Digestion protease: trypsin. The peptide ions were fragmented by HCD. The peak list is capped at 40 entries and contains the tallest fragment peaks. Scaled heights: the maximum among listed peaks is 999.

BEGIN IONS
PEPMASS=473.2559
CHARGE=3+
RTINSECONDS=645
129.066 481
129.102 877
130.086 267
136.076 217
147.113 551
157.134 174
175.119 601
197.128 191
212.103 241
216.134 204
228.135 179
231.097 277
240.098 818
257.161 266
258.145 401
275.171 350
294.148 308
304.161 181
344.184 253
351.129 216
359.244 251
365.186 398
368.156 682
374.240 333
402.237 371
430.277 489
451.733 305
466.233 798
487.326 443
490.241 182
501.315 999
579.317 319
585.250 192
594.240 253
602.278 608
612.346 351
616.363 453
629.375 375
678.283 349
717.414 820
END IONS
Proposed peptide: SKEQEVTELVQK (prob. 0.99)
Mods: none
Precursor error: -0.1 ppm
Share of listed intensity explained: 38%
Cleavages seen: 8 of 11
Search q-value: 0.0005
Stretches of unproven order: S1-K2, E3-E5
Peak assignments: 147.113 = y1, 275.171 = y2, 374.240 = y3, 487.326 = y4, 616.363 = y5, 717.414 = y6, 216.134 = b2, 602.278 = b5, 129.102 = y1-H2O, 130.086 = y1-NH3, 257.161 = y2-H2O, 258.145 = y2-NH3, 585.250 = b5-NH3, 344.184 = int TEL